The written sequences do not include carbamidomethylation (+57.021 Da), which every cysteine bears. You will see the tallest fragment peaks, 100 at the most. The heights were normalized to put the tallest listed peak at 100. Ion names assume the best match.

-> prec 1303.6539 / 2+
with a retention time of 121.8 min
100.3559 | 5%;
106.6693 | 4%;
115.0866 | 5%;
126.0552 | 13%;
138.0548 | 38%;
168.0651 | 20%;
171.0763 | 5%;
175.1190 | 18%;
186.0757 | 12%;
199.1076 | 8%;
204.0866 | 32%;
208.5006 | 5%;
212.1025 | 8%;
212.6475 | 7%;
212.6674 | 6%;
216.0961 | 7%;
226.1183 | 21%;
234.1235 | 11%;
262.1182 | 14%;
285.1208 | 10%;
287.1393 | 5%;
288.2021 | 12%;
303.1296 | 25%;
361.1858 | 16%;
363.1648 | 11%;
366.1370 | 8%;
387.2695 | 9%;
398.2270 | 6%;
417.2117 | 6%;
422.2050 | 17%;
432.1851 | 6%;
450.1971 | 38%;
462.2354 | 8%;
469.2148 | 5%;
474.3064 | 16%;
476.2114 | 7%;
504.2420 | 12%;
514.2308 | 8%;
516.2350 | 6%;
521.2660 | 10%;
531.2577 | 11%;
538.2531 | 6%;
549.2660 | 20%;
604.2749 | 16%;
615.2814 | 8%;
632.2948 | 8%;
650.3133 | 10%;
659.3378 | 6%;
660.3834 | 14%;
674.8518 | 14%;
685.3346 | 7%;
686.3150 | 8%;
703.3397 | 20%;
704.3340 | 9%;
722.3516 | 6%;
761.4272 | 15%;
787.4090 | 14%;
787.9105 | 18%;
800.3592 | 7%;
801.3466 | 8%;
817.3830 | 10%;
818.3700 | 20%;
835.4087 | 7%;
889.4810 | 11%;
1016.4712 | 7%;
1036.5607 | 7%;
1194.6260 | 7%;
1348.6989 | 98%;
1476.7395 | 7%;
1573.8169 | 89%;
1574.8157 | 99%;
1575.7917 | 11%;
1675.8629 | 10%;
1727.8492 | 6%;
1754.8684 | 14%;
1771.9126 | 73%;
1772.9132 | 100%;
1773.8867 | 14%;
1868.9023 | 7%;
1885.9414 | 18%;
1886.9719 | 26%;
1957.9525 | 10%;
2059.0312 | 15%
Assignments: y1 +R 175.1190, y2 +L 288.2021, y3 +V 387.2695, y4 +S 474.3064, y5 +W 660.3834, y6 +T 761.4272, y7 +Q 889.4810, y8 +F 1036.5607, y10 +GT 1194.6260, y12 +PG 1348.6989, y12^2+ 674.8518, y13 +Q 1476.7395, y14 +P 1573.8169, y14^2+ 787.4090, y16 +PT 1771.9126, y17 +N 1885.9414, b3 +STN 303.1296, b4 +F 450.1971, b5 +V 549.2660, b6 +T 650.3133, y16-NH3 1754.8684, b2-H2O 171.0763, b3-H2O 285.1208, b4-H2O 432.1851, b5-H2O 531.2577, b6-H2O 632.2948, b7-H2O 703.3397, b8-H2O 817.3830, b8-NH3 818.3700, b10-NH3 1016.4712, a4 422.2050, int(PT) 199.1076, int(NP) 212.1025, int(TN) 216.0961, int(PQ) 226.1183, int(NF-CO) 234.1235, int(NF) 262.1182, int(NFV) 361.1858, int(TNF) 363.1648, int(TNFV) 462.2354, y14^2+ 13C 787.9105, y14 13C 1574.8157, y16 13C 1772.9132
Best hit: STNFVTANPTPQPGGTFQTWSVLR, very high
Molecular formula: C117H176N32O36
Precursor error: +0.3 ppm
Cleavages seen: 18 of 23
Protein match: Immunoglobulin heavy constant delta (Ighd, A0A0A6YW14)
Location: 179-202
Neutral mass: 2605.293 Da
Residues whose order the peaks leave open: S1-N3, P9-T10, P13-G14, G15-T16

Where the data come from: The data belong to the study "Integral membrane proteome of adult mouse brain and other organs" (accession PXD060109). Species: Mus musculus. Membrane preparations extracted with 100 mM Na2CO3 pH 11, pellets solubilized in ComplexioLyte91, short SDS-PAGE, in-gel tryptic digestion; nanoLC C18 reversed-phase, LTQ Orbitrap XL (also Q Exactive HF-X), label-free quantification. Sample conditions: genotype: wild type; material: spleen; extract: integral membrane fraction (carbonate-extracted); time: adult. The sample was digested using trypsin.